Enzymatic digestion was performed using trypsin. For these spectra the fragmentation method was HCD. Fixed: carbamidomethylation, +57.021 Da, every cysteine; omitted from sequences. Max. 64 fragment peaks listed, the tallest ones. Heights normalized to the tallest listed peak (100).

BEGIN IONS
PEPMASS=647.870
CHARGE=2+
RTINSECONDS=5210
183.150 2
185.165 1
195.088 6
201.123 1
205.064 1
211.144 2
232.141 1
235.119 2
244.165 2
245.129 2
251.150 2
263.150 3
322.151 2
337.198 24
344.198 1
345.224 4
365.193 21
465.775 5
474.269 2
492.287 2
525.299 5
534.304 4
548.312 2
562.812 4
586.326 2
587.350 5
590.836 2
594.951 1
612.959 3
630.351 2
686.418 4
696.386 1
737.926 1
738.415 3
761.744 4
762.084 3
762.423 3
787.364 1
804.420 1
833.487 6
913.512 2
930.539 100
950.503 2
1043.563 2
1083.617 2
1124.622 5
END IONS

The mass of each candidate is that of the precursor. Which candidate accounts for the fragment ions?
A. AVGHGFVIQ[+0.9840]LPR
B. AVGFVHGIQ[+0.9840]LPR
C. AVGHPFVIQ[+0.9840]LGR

C, namely AVGHPFVIQ[+0.9840]LGR. Looking at matched b and y ions, we get 6 for A, 4 for B and 13 for C.

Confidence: 99%
Matched peaks:
930.539 y8
337.198 a4
365.193 b4
833.487 y7
195.088 internal-GH
1124.622 y10
587.350 y5
465.775 y8^2+
562.812 y10^2+
686.418 y6
345.224 y3
534.304 y9^2+
474.269 y4
586.326 internal-PFVIQ[+0.9840]
235.119 internal-HP
950.503 b9
245.129 internal-PF
913.512 y8-NH3
344.198 internal-PFV
232.141 y2